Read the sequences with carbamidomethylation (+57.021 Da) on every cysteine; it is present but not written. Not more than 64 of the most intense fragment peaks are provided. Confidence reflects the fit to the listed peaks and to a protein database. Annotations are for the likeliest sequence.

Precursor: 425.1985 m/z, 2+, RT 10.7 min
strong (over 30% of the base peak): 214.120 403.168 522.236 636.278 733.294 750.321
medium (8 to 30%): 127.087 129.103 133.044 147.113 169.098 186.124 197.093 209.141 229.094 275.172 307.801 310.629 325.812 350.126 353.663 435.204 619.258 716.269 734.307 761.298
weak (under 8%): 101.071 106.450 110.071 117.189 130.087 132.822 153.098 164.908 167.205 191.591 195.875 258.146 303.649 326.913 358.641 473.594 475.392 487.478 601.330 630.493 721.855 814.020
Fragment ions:
m/z 750.321: y6
m/z 636.278: y5
m/z 733.294: y6-NH3
m/z 522.236: y4
m/z 214.120: b2
m/z 435.204: y3
m/z 197.093: b2-NH3
m/z 129.103: y1-H2O
m/z 619.258: y5-NH3
m/z 186.124: a2
m/z 147.113: y1
m/z 133.044: Imm-C(cam)
m/z 275.172: y2
m/z 229.094: internal-NN
m/z 101.071: Imm-Q
m/z 258.146: y2-NH3
m/z 130.087: y1-NH3
Best match: VNNSCQK (prob. 0.99)
Mods: only the fixed ones
Monoisotopic mass: 848.3811 Da
Precursor mass error: +1.6 ppm
Matched intensity: 60%
Bonds covered: 6 of 6
Observed mass: 848.382 Da

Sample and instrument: The analysed material came from Homo sapiens. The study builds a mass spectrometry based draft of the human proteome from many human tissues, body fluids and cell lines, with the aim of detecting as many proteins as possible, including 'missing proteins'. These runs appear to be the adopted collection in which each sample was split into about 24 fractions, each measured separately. Proteolysis was carried out with trypsin. Method used for fragmentation: HCD.